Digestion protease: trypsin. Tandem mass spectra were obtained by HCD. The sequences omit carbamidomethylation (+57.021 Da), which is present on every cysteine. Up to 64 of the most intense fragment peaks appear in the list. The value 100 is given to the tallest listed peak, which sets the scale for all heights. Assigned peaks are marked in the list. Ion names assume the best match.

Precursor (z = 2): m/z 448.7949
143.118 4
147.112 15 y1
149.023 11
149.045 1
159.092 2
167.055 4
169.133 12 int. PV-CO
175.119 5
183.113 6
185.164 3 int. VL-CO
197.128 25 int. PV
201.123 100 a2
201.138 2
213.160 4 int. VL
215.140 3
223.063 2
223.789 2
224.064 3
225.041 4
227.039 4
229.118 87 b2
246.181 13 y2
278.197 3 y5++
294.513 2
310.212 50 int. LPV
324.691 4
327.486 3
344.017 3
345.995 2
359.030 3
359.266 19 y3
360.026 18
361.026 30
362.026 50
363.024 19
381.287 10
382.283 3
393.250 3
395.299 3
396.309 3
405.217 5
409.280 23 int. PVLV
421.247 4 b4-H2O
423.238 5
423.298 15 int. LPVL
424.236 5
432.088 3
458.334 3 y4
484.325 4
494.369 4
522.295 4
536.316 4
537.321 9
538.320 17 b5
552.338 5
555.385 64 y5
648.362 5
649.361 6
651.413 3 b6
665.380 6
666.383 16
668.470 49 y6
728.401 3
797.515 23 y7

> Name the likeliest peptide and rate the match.
1. VELPVLVK (0.99)

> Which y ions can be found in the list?
y1, y2, y3, y4, y5, y6 and y7.

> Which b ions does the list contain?
b2, b5 and b6.